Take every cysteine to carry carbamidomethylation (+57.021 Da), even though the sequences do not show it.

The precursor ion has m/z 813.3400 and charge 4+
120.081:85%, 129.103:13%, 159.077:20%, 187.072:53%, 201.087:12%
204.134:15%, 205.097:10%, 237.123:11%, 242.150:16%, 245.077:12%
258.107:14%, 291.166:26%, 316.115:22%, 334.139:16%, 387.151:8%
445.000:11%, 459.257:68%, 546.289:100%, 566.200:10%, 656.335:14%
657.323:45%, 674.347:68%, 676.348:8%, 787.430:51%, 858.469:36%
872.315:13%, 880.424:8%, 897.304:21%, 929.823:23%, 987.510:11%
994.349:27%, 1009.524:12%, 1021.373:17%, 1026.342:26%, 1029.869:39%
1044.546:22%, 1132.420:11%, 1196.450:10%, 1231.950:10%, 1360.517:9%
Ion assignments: 204.134 -> y2 +GK | 291.166 -> y3 +S | 459.257 -> y5 +PA | 546.289 -> y6 +S | 674.347 -> y7 +Q | 787.430 -> y8 +L | 858.469 -> y9 +A | 987.510 -> y10 +E | 129.103 -> y1-H2O | 656.335 -> y7-H2O | 657.323 -> y7-NH3 | 1021.373 -> b17-H2O^2 | 159.077 -> int(AS) | 187.072 -> int(GE) | 201.087 -> int(EA) | 205.097 -> int(FG) | 242.150 -> int(LQ) | 245.077 -> int(ED) | 258.107 -> int(GEA) | 316.115 -> int(DEA) | 334.139 -> int(FGE) | 120.081 -> imm F
Call: QWDHSEDEKETDEDDEAFGEALQSPASGK
Match probability: 0.90
Modified residues: none
Elemental formula: C135H196N36O58
Theoretical neutral mass: 3249.3494 Da
Source protein: Outer dynein arm-docking complex subunit 4 (ODAD4, Q96NG3)
Location: 538-566
Taxon: Homo sapiens
Residues whose order the peaks leave open: Q1-G19, P25-A26, G28-K29

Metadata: The analysed material came from Homo sapiens. The peptides result from digestion with trypsin. Which fragmentation method? HCD.